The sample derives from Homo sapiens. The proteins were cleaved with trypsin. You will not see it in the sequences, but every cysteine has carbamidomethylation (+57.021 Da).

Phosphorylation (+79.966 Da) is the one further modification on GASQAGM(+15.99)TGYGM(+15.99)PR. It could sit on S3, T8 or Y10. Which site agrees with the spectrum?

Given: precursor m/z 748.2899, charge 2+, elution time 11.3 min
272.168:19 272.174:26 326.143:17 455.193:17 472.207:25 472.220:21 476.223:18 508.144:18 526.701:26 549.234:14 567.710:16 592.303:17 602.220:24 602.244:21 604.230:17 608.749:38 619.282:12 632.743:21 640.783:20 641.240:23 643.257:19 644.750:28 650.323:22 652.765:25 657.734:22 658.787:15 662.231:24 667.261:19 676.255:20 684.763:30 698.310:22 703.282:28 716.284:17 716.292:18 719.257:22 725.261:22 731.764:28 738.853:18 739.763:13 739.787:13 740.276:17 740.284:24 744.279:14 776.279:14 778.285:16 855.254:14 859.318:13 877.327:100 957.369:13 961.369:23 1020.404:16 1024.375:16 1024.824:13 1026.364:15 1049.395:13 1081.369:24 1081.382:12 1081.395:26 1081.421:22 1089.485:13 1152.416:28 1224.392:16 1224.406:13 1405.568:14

Compatible with y5+ at 719.257 and y6+ at 776.279: Y10. Not compatible: T8. Checked against y5+ at 719.257, y7+ at 877.327 and y10+ at 1152.416: Y10 fits, no fit for S3. The site turns out to be Y10: GASQAGM(+15.99)TGY(+79.97)GM(+15.99)PR.

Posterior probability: 0.99
Peak labels:
272.174,y2+
326.143,b4-H2O+
455.193,b6-NH3+
472.220,b6+
476.223,y4+
567.710,y10-H2O++
602.220,b7-NH3+
703.282,b8-NH3+
716.292,prec-CH4SO++
719.257,y5+
776.279,y6+
859.318,y7-H2O+
877.327,y7+
1024.375,y8+
1081.382,y9+
1152.416,y10+
1224.406,b12+